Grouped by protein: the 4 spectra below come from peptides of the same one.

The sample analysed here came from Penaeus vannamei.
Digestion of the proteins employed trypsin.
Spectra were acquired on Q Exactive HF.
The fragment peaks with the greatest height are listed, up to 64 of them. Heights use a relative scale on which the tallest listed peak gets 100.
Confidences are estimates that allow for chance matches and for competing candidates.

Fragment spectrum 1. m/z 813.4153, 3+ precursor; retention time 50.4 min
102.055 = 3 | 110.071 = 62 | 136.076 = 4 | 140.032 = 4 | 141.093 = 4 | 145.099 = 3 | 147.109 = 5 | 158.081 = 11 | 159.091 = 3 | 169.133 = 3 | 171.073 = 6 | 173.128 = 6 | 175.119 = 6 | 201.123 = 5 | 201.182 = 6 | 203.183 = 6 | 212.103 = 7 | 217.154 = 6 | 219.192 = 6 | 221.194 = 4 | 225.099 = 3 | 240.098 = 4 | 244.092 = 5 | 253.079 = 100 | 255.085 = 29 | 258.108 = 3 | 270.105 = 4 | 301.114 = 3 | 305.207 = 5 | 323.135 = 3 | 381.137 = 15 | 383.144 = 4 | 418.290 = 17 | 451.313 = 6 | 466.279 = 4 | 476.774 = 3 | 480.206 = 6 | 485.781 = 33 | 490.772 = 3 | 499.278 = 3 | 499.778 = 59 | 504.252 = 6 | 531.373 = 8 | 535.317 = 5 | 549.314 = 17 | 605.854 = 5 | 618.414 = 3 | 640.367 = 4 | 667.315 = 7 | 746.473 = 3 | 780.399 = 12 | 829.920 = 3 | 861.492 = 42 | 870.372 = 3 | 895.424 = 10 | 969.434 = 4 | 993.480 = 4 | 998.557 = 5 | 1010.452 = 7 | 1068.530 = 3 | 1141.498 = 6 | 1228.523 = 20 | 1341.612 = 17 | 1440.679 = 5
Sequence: [iTRAQ8plex]-LLSAGDHVISMDDLYGGTNR
Estimated confidence: very strong
Fragment ions: imm(H) = 110.071; imm(Y) = 136.076; internal-LS-CO = 173.128; y1 = 175.119; internal-LS = 201.123; internal-AGD = 244.092; b1 = 418.290; b7-H2O²⁺ = 490.772; b7²⁺ = 499.778; y5 = 504.252; b2 = 531.373; b8²⁺ = 549.314; b9²⁺ = 605.854; b3 = 618.414; b10-H2O²⁺ = 640.367; y6 = 667.315; b5 = 746.473; y7 = 780.399; b13²⁺ = 829.920; b6 = 861.492; y8 = 895.424; b7 = 998.557; y9 = 1010.452; y10 = 1141.498; y11 = 1228.523; y12 = 1341.612; y13 = 1440.679

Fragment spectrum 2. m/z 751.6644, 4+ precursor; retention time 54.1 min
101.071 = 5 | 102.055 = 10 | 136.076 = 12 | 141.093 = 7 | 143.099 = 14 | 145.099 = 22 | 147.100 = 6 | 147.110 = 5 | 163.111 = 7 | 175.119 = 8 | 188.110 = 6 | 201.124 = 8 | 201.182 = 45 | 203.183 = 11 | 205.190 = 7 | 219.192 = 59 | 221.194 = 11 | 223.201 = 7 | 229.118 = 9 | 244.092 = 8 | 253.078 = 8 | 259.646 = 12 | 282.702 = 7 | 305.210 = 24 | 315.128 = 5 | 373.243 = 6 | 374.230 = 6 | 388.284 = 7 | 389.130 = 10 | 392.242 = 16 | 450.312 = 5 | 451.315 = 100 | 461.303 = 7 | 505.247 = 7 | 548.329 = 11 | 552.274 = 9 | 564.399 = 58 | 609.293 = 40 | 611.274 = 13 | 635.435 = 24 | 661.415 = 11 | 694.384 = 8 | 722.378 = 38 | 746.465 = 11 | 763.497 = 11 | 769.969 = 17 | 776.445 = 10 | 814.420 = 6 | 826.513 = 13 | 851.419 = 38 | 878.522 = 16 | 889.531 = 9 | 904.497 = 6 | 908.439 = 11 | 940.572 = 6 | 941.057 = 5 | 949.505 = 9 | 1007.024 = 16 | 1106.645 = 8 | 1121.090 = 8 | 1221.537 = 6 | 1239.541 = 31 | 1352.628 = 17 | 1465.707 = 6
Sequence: [iTRAQ8plex]-SC[Carbamidomethyl]GLEGTDDLIK[iTRAQ8plex]DLDQALK[iTRAQ8plex]
Estimated confidence: very strong
Fragment ions: imm(Q) = 101.071; imm(E) = 102.055; internal-DL-CO = 201.124; internal-DL = 229.118; internal-DQ = 244.092; y2²⁺ = 282.702; cleaved tag = 305.210; internal-DQA = 315.128; internal-GTDD = 389.130; b1 = 392.242; y1 = 451.315; internal-K[iTRAQ8plex]D = 548.329; b2 = 552.274; y2 = 564.399; b3 = 609.293; y3 = 635.435; internal-IK[iTRAQ8plex]D = 661.415; a4 = 694.384; b4 = 722.378; y4-NH3 = 746.465; y4 = 763.497; y8²⁺ = 769.969; internal-K[iTRAQ8plex]DLD = 776.445; y9²⁺ = 826.513; b5 = 851.419; y5 = 878.522; b6 = 908.439; y11²⁺ = 940.572; b12²⁺ = 949.505; b13²⁺ = 1007.024; y7 = 1106.645; b15²⁺ = 1121.090; b9-H2O = 1221.537; b9 = 1239.541; b10 = 1352.628; b11 = 1465.707

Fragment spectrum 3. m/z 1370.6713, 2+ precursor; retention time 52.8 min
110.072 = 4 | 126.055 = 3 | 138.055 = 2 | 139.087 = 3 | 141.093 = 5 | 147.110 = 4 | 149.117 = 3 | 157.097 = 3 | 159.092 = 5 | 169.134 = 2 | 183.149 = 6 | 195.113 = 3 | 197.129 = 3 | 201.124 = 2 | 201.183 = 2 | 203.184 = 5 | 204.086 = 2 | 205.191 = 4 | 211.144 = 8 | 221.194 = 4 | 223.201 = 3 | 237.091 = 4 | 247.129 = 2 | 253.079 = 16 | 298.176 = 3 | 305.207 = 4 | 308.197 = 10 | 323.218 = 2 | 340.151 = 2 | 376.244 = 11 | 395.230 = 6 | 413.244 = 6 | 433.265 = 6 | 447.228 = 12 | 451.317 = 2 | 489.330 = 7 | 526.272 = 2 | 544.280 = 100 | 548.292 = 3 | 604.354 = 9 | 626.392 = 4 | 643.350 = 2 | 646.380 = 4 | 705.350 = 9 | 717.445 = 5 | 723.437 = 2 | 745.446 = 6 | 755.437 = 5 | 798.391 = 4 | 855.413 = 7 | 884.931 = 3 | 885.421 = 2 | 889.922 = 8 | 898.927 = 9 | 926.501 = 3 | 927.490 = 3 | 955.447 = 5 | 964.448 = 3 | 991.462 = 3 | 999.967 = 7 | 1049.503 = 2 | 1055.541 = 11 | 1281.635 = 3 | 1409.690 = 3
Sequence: [iTRAQ8plex]-AIHEGNEPEQWNSMAVVPPISM
Estimated confidence: very strong
Fragment ions: imm(H) = 110.072; imm(W) = 159.092; internal-VP-CO = 169.134; internal-PI-CO = 183.149; internal-PP = 195.113; internal-VP = 197.129; internal-IS = 201.124; internal-PI = 211.144; y2 = 237.091; internal-PIS = 298.176; internal-PPI = 308.197; internal-PPIS = 395.230; y4 = 447.228; b2 = 489.330; y5-H2O = 526.272; y5 = 544.280; b3 = 626.392; y6 = 643.350; b4 = 755.437; b11²⁺ = 798.391; b12²⁺ = 855.413; b13-H2O²⁺ = 889.922; b13²⁺ = 898.927; b6 = 926.501; b14-H2O²⁺ = 955.447; b14²⁺ = 964.448; b15-NH3²⁺ = 991.462; b15²⁺ = 999.967; b16²⁺ = 1049.503; b7 = 1055.541; b9 = 1281.635; b10 = 1409.690

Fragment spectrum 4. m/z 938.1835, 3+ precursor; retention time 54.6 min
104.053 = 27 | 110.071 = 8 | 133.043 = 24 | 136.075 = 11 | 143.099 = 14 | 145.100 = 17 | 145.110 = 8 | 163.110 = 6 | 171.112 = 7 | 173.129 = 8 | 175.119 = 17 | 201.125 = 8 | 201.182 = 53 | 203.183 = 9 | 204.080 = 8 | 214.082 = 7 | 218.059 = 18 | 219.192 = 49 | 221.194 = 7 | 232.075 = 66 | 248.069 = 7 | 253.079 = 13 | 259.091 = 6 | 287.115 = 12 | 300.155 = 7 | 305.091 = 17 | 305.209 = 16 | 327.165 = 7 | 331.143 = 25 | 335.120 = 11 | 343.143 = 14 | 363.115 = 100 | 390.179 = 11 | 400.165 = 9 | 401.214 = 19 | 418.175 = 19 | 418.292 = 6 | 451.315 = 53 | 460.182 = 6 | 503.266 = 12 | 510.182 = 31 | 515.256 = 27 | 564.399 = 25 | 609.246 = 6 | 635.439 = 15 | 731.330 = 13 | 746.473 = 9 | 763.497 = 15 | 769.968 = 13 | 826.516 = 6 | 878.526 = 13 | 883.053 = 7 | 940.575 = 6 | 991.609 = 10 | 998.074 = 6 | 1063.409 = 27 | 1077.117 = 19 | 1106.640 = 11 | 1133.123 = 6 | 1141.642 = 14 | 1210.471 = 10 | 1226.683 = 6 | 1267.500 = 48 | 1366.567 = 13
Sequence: LSC[Carbamidomethyl]GLEGTDDLIK[iTRAQ8plex]DLDQALK[iTRAQ8plex]
Estimated confidence: very strong
Fragment ions: imm(C(cam)) = 133.043; a2 = 173.129; b2 = 201.125; internal-GLE = 300.155; internal-SC[Carbamidomethyl]G = 305.091; internal-C[Carbamidomethyl]GL = 331.143; b3-H2O = 343.143; a4 = 390.179; b4-H2O = 400.165; b4 = 418.175; y1 = 451.315; internal-C[Carbamidomethyl]GLE = 460.182; y2 = 564.399; y3 = 635.439; y4-NH3 = 746.473; y4 = 763.497; y8²⁺ = 769.968; y9²⁺ = 826.516; y5 = 878.526; y10²⁺ = 883.053; y11²⁺ = 940.575; y6 = 991.609; y12²⁺ = 998.074; y14²⁺ = 1077.117; y7 = 1106.640; y15-NH3²⁺ = 1133.123; y15²⁺ = 1141.642; y17²⁺ = 1226.683

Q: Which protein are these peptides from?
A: cystathionine gamma-lyase (C7M84_006448, A0A423TEZ4).

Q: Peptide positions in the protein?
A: AIHEGNEPEQWNSMAVVPPISM (18-39), LLSAGDHVISMDDLYGGTNR (96-115), LSCGLEGTDDLIKDLDQALK (359-378), SCGLEGTDDLIKDLDQALK (360-378).

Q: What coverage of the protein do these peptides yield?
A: Residue count: 62 covered of 381 total (16%).